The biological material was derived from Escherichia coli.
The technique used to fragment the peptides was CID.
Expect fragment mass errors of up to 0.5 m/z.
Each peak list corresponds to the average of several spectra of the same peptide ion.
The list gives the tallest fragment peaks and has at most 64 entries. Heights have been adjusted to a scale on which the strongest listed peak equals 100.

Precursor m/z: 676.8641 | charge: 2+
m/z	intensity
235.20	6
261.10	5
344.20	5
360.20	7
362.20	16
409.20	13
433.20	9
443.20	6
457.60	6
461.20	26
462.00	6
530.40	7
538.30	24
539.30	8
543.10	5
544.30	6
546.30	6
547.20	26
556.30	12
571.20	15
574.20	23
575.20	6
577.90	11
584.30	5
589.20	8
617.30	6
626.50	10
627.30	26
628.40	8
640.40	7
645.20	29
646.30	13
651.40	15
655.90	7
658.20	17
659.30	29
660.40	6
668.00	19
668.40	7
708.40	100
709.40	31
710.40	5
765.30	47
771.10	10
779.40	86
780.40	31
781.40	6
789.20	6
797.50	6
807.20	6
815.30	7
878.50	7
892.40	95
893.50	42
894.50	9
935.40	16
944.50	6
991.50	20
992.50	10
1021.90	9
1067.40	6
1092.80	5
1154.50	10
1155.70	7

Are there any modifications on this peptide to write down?
No modifications to list.

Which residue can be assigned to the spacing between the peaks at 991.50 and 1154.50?
A gap of 163.00 fits tyrosine (Y), residue mass 163.06.

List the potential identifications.
- TPYVIAGLEYAR | 99%

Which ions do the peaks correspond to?
708.40 (y6), 892.40 (y8), 779.40 (y7), 893.50 (y8 iso1), 780.40 (y7 iso1), 709.40 (y6 iso1), 645.20 (b6), 461.20 (b4), 627.30 (b6-H2O), 538.30 (y4), 574.20 (b5), 991.50 (y9), 668.00 (parent-H2O++), 362.20 (b3), 651.40 (y5), 409.20 (y3), 646.30 (b6 iso1), 556.30 (b5-H2O), 577.90 (y10++), 992.50 (y9 iso1), 626.50 (y11++), 1154.50 (y10), 433.20 (a4), 539.30 (y4 iso1), 628.40 (b6-H2O iso1), 815.30 (b8), 1155.70 (y10 iso1), 546.30 (a5), 797.50 (b8-H2O), 575.20 (b5 iso1), 443.20 (b4-H2O), 944.50 (b9), 344.20 (b3-H2O)

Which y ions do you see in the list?
y3, y4, y5, y6, y7, y8, y9, y10 and y11.

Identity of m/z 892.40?
m/z 892.40: y8, the last 8 residues (IAGLEYAR), charge 1+.

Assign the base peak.
The annotation at m/z 708.40 is y6, which stands for the last 6 residues (GLEYAR), charge 1+.

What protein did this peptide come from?
N-acetylmuramic acid 6-phosphate etherase (murQ, P76535), residues 144 to 155.